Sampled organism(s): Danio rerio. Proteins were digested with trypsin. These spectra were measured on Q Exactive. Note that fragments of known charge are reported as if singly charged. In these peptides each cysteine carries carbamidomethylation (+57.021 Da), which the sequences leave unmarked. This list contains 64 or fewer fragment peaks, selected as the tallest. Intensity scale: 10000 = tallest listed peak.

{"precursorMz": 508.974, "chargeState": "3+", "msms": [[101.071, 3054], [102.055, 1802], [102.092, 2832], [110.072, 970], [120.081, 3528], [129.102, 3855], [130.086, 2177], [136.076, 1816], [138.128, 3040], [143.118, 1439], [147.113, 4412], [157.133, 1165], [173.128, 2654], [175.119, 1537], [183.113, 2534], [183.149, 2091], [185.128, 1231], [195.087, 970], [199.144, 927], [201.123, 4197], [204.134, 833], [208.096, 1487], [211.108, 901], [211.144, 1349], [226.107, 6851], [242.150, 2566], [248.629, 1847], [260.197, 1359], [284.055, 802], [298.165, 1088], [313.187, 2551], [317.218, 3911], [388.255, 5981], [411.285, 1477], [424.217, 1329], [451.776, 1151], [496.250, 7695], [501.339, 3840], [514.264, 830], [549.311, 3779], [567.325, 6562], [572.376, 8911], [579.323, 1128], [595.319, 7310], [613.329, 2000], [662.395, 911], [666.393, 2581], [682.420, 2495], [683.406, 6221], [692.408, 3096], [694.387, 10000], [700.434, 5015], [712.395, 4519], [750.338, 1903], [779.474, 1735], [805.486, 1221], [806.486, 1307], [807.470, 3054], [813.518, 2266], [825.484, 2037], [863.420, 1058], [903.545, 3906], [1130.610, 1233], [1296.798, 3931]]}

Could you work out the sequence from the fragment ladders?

Precursor neutral mass is 1523.900 Da (m/z 508.974, charge state 3+).

y ions, from the C-terminus, starting at water plus a proton (19.018):
y1 147.113: +128.095 = K
y2 260.197: +113.084 = L/I
y3 317.218: +57.021 = G
y4 388.255: +71.037 = A
y5 501.339: +113.084 = L/I
y6 572.376: +71.037 = A
y7 700.434: +128.058 = Q
y8 813.518: +113.084 = L/I
y(n) 1296.798: +483.280 = a gap of unknown composition
From the final y ion to the whole peptide (MH+): 228.11 = possibly D + L/I, or E + V, or M + P

b ladder from the N-terminus, baseline proton = 1.007:
b(n) 514.264: +513.257 = a gap of unknown composition
b(n) 613.329: +99.065 = V
b(n) 712.395: +99.066 = V
b(n) 825.484: +113.089 = L/I

Between the cleavages of b 514.264 and y 1296.798, by the precursor mass: 285.15 = possibly E + R, or V + W

From these steps alone: (228.11 Da)(285.15 Da)VVLQALAGLK. Each L may be isoleucine.

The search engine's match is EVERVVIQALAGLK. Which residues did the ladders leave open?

228.11 = EV (calculated 228.111)
285.15 = ER (calculated 285.144)
The whole peptide comes to 1523.904 Da, against 1523.900 measured.

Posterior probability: 99%
Marked peaks:
147.113  y1
260.197  y2
317.218  y3
388.255  y4
501.339  y5
572.376  y6
700.434  y7
813.518  y8
1296.798  y12
514.264  b4
613.329  b5
712.395  b6
825.484  b7
129.102  y1-H2O
130.086  y1-NH3
683.406  y7-NH3
211.108  b2-H2O
496.250  b4-H2O
248.629  b4-H2O^2
595.319  b5-H2O
298.165  b5-H2O^2
694.387  b6-H2O
807.470  b7-H2O
102.055  a1
201.123  a2
157.133  internal AL-CO
185.128  internal AL
199.144  internal VV
242.150  internal IQ
313.187  internal IQA
101.071  imm(Q)